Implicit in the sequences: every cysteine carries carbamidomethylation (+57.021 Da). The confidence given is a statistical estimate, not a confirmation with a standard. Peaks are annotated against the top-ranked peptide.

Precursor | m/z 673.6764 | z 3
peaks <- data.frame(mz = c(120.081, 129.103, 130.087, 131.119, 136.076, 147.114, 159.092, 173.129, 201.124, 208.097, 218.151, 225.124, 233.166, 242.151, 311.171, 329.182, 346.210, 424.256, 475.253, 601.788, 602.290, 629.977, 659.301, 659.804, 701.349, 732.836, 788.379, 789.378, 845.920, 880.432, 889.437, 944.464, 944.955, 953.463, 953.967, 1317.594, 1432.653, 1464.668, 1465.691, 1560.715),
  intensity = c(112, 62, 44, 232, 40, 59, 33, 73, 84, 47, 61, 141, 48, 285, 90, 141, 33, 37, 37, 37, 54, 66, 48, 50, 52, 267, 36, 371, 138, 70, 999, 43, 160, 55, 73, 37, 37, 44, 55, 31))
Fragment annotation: 889.437 = y15^2, 789.378 = y13^2, 242.151 = b2, 732.836 = y12^2, 944.955 = y16-17^2, 329.182 = b3, 225.124 = b2-17, 845.920 = y14^2, 120.081 = immonium F, 311.171 = b3-18, 201.124 = y2-17, 953.967 = y16^2 13C, 880.432 = y15-18^2, 129.103 = y1-18, 218.151 = y2, 147.114 = y1, 953.463 = y16^2, 602.290 = y10^2 13C, 701.349 = y6, 659.804 = y11^2 13C, 659.301 = y11^2, 130.087 = y1-17, 1464.668 = y12, 475.253 = y4, 1317.594 = y11, 424.256 = b4-18, 601.788 = y10^2, 788.379 = y7, 346.210 = y3, 1560.715 = y13-17
Sequence: LQSIIFDEERSPEEQAK (secure)
Modified residues: none
Mass error: +5.8 ppm
Explained intensity: 85%
From protein: Tetratricopeptide repeat protein 4 (TTC4, O95801)
Residues whose order the peaks leave open: E8-R10, P12-E13

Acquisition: Material from Homo sapiens was analysed. Fragmented using HCD.